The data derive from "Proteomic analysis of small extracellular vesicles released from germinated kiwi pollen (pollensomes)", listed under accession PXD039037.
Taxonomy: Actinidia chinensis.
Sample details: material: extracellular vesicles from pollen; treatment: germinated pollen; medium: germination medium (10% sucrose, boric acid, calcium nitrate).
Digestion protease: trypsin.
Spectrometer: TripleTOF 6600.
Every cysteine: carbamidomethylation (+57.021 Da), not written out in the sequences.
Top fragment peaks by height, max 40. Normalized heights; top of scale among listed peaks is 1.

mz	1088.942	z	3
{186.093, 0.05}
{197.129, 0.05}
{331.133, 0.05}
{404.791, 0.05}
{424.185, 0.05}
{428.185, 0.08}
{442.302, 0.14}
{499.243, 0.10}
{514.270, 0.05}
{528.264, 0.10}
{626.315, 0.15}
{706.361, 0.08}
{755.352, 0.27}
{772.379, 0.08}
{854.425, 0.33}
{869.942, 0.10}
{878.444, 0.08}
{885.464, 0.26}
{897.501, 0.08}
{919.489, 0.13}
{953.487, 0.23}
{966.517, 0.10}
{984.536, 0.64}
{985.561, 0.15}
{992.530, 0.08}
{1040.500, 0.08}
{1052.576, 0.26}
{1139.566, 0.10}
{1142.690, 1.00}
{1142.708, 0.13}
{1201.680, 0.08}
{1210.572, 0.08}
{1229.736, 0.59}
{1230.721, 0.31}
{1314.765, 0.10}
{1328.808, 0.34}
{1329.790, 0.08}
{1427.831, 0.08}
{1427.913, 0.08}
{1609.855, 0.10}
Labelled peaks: {"y10": 1142.690, "b10": 984.536, "y11": 1229.736, "y12": 1328.808, "b9": 885.464, "int(PSQDVV)": 626.315, "y4": 442.302, "b16": 1609.855, "b10-H2O": 966.517, "int(VP)": 197.129}
Sequence: LVSTLNAGEVPSQDVVEVVVSPPFVFLPVVK 60% / another sequence or form 40%